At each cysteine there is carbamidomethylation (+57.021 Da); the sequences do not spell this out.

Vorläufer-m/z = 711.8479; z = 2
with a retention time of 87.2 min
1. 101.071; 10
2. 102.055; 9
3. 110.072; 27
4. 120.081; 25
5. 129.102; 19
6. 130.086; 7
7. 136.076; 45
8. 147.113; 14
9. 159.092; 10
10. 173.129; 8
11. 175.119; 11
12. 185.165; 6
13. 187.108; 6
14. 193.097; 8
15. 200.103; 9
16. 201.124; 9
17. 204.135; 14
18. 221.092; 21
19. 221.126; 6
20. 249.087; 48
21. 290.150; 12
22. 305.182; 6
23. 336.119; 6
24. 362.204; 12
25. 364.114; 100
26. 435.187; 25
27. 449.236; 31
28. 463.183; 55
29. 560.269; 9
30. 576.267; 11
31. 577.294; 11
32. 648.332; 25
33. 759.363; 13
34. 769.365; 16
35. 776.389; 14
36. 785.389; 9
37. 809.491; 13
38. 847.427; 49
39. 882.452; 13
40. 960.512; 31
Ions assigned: {"147.113": "y1", "204.135": "y2", "305.182": "y3", "362.204": "y4", "449.236": "y5", "577.294": "y6", "648.332": "y7", "776.389": "y8", "847.427": "y9", "960.512": "y10", "249.087": "b2", "364.114": "b3", "463.183": "b4", "576.267": "b5", "129.102": "y1-H2O", "130.086": "y1-NH3", "187.108": "y2-NH3", "560.269": "y6-NH3", "759.363": "y8-NH3", "221.092": "a2", "336.119": "a3", "435.187": "a4", "200.103": "AQ internal", "101.071": "Imm-Q", "136.076": "Imm-Y"}
Likeliest peptide: [Formyl]-GYDVIAQAQSGTGK [very likely, 85%]
Chemical formula: C60H95N17O23 | Calculated mass: 1421.6787 Da | Explained intensity: 76% | Cleavages seen: 12 of 13 | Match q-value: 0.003 | Order taken from the database: G1-Y2

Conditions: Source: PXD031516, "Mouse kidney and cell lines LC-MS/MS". Derived from Mus musculus. Conditions of this sample: genotype: wild type. Digested with trypsin. Fragmented using HCD.